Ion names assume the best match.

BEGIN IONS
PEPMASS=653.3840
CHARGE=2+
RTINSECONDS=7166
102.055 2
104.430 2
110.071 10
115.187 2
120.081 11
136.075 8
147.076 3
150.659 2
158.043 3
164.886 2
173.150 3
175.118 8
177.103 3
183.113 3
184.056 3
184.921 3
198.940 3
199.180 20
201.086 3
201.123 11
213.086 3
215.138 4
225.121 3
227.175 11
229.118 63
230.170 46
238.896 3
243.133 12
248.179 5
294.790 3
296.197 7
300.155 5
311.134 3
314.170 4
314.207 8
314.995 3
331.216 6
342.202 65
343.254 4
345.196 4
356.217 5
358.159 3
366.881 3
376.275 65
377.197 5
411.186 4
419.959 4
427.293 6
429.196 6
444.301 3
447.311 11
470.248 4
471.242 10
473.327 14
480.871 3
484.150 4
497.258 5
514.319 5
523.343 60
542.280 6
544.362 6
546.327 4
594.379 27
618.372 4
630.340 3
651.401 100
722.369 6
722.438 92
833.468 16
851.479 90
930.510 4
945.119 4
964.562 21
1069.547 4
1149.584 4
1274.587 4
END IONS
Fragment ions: 376.275 y1 +K(+229.16); 523.343 y2 +F; 594.379 y3 +A; 651.401 y4 +G; 722.438 y5 +A; 851.479 y6 +E; 964.562 y7 +I; 229.118 b2 +ID; 342.202 b3 +L; 833.468 y6-H2O; 201.123 a2; 314.207 a3; 199.180 internal LI-CO; 201.086 internal EA; 215.138 internal IE-CO; 225.121 internal IE-H2O; 227.175 internal LI; 243.133 internal IE; 314.170 internal IEA; 356.217 internal LIE; 471.242 internal DLIE; 102.055 Imm-E; 120.081 Imm-F; 230.170 cleaved tag
Call: IDLIEAGAFK(+229.16)
Match probability: 99%
Alternative assignments: none in contention
Chemical formula: C58[13C]4H101N12[15N]O17 | Cleavages seen: 8 of 9 | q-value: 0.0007 | Protein: Xaa-Arg dipeptidase (PM20D2, A0ABI7XM68) | Organism: Felis catus | Precursor neutral mass: 1304.753 Da

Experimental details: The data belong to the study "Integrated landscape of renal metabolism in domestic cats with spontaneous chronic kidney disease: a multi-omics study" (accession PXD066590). The sample analysed here came from Felis catus. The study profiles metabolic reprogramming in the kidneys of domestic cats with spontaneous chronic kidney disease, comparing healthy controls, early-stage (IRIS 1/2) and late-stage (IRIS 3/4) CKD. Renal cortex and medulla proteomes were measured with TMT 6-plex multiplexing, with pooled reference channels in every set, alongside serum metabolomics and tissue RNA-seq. Sample conditions: material: kidney cortex. The protease used was trypsin. Acquisition was done on Orbitrap Fusion Lumos.